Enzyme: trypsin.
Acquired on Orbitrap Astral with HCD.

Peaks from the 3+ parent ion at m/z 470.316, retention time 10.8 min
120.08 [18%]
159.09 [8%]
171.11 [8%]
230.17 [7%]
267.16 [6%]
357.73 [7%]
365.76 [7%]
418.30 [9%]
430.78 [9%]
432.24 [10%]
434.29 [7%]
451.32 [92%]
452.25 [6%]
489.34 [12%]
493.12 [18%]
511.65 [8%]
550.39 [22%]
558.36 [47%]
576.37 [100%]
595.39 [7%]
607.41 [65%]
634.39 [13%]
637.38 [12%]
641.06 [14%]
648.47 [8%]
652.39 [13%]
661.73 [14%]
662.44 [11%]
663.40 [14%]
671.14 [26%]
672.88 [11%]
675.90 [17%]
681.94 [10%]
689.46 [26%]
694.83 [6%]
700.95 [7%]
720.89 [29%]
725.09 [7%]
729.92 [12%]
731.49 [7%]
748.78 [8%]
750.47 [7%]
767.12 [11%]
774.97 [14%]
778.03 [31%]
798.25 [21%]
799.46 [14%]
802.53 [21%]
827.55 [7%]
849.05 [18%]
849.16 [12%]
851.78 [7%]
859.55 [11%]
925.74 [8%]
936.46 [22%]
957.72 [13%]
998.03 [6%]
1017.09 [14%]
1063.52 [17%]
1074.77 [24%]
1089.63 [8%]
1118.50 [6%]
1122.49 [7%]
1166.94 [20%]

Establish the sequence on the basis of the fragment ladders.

At charge 3+, a precursor m/z of 470.316 gives a neutral mass of 1407.926 Da.

y ladder (C-terminus first), start = water + proton (19.018):
y1 451.32: +432.30 = K(+304.21)
y2 550.39: +99.07 = V
y3 607.41: +57.02 = G
From the last y ion up to MH+: 801.52 = a gap of unknown composition

Take a proton (1.007) as the start and read the b series from the N-terminus:
b1 418.30: +417.29 = L/I with the terminal +304.21
b2 489.34: +71.04 = A
b3 576.37: +87.03 = S
b4 689.46: +113.09 = L/I
b5 802.53: +113.07 = L/I
b6 859.55: +57.02 = G
Subtracting water and the last b ion from MH+: 531.37 = perhaps K(+304.21) + V (order unknown)

The matched sequence, (+304.21)-LASIIGVK(+304.21), has a theoretical mass of 1407.931 Da. The ladders do not distinguish L from I.

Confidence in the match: secure, 99%
Annotation: 418.30 b1, 434.29 y1-NH3, 451.32 y1, 489.34 b2, 550.39 y2, 558.36 b3-H2O, 576.37 b3, 607.41 y3, 689.46 b4, 802.53 b5, 859.55 b6